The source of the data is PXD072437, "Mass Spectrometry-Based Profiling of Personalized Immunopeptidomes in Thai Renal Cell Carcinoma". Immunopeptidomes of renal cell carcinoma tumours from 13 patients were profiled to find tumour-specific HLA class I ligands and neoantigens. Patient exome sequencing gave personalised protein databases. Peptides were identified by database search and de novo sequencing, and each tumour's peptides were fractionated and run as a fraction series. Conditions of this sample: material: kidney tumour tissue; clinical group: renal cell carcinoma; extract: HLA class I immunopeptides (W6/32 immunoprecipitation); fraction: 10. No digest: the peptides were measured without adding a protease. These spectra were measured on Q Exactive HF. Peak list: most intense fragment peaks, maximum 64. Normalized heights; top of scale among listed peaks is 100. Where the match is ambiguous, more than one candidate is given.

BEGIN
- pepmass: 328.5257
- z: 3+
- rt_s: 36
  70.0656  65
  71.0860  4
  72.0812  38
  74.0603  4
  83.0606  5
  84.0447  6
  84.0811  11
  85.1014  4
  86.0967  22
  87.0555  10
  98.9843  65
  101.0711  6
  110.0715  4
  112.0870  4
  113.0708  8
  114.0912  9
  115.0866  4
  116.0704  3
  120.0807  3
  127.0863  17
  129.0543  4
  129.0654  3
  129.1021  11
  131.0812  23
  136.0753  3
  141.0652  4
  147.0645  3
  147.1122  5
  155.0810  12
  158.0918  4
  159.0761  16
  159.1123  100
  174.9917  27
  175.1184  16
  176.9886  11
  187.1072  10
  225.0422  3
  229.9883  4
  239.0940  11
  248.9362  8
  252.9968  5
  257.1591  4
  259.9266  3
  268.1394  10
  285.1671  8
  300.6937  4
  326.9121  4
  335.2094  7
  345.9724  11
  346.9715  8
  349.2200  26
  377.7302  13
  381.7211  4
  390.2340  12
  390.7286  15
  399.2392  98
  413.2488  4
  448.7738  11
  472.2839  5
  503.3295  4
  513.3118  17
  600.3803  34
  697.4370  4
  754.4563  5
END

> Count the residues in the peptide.
Peptide length = 10 residues.

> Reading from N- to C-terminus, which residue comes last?
K = lysine.

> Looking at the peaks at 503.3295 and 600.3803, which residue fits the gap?
Measured gap 97.0508 versus residue mass 97.0528: a match to proline (P).

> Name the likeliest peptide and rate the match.
ASAGPPSLRK - 99%

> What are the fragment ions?
147.1122 → y1
74.0603 → y1(2+)
503.3295 → y4
600.3803 → y5
300.6937 → y5(2+)
697.4370 → y6
349.2200 → y6(2+)
754.4563 → y7
377.7302 → y7(2+)
413.2488 → y8(2+)
159.0761 → b2
129.1021 → y1-18
141.0652 → b2-18
131.0812 → a2
70.0656 → imm P
84.0811 → imm K-17
86.0967 → imm L/I
112.0870 → imm R-17

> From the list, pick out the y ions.
y1, y4, y5, y6, y7 and y8.

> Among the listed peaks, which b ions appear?
b2.